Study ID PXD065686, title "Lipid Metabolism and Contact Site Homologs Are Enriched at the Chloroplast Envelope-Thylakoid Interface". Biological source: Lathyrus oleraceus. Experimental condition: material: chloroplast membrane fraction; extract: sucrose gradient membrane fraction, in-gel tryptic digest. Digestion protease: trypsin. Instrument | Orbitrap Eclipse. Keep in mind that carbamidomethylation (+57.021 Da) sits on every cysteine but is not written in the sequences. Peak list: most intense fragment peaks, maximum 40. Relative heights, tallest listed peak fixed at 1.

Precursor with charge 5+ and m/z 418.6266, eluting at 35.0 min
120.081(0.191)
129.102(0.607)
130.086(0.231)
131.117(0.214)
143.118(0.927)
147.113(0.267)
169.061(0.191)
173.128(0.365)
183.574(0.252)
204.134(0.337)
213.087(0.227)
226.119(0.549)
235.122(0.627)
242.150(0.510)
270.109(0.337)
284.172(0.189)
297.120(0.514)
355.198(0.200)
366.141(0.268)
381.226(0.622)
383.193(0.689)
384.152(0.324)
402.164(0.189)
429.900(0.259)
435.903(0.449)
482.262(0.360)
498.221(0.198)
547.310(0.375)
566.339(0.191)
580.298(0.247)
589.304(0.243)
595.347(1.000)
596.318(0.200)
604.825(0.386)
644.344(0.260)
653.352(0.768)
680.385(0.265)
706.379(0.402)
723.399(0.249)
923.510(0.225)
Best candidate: EGQSIGIVPDGIDKNGKPHK (99%)
Monoisotopic mass: 2088.0964 Da
Explained intensity: 50%
Bonds covered: 10 of 19
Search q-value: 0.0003
Precursor neutral mass: 2088.097 Da
Order not fixed by the main ion series: E1-S4, I5-V8, G11-I12, D13-K14, G16-K17
Assigned peaks:
| m/z | ion |
|---|---|
| 653.352 | y12^2 |
| 383.193 | internal-PDGI |
| 381.226 | y3 |
| 129.102 | y1-H2O |
| 297.120 | b3-H2O |
| 435.903 | y12^3 |
| 604.825 | y11^2 |
| 547.310 | y10^2 |
| 270.109 | internal-PDG |
| 384.152 | b4-H2O |
| 147.113 | y1 |
| 680.385 | y6 |
| 644.344 | y12-H2O^2 |
| 130.086 | y1-NH3 |
| 923.510 | y8 |
| 596.318 | y11-NH3^2 |
| 498.221 | b5-NH3 |
| 169.061 | b2-H2O |
| 566.339 | y5 |
| 402.164 | b4 |
| 284.172 | y2 |